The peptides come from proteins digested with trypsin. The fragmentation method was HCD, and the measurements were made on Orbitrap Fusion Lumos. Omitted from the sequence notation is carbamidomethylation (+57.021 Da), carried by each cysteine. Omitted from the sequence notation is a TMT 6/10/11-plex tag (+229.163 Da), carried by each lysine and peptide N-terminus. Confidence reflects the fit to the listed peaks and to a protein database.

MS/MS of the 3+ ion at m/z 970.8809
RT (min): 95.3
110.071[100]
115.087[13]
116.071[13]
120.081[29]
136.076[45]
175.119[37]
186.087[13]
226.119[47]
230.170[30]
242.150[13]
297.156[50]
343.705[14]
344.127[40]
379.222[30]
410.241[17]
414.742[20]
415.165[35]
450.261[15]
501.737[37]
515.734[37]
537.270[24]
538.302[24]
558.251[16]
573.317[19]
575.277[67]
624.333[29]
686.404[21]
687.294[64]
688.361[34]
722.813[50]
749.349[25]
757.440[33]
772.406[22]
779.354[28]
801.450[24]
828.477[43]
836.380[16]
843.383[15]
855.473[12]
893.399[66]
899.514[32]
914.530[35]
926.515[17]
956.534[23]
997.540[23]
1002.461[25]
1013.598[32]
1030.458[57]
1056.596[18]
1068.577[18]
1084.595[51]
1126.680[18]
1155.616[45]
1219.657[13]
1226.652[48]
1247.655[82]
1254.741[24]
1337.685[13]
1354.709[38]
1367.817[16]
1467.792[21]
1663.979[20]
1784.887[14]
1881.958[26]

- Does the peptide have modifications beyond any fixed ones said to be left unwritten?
  The answer is no.

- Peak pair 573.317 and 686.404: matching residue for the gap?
  The step is 113.087; leucine or isoleucine (L/I) has residue mass 113.084 and matches it.

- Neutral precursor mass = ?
  2909.621 Da, calculated as (m/z − 1.00728) × 3.

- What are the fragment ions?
  136.08	Imm-Y
175.12	y1
230.17	cleaved tag
297.16	int PQA
410.24	int PQAL
538.30	int PQALQ
558.25	y5-17
573.32	b3
575.28	y5
686.40	b4
688.36	y6
757.44	b5
801.45	y7
828.48	b6
899.51	b7
914.53	y8
956.53	b8
1013.60	y9
1056.60	a9
1084.60	b9
1126.68	y10
1219.66	a10
1247.66	b10
1254.74	y11
1367.82	y12
1663.98	y15

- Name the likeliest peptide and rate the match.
  1) SQQLAAAGQYPQALQLVLLIPTSDR (prob. 0.99)
Looks chimeric with: CFPDSGHPMDALQASAAALGLFYSR, charge 3, m/z 971.14; its peaks: b2 537.27, b4 749.35, b5 836.38, y7 855.47, b6 893.40, y8 926.52, y9 997.54, b7 1030.46, y10 1068.58, y11 1155.62, y12 1226.65, y13 1354.71, y14 1467.79, y17 1784.89, y18 1881.96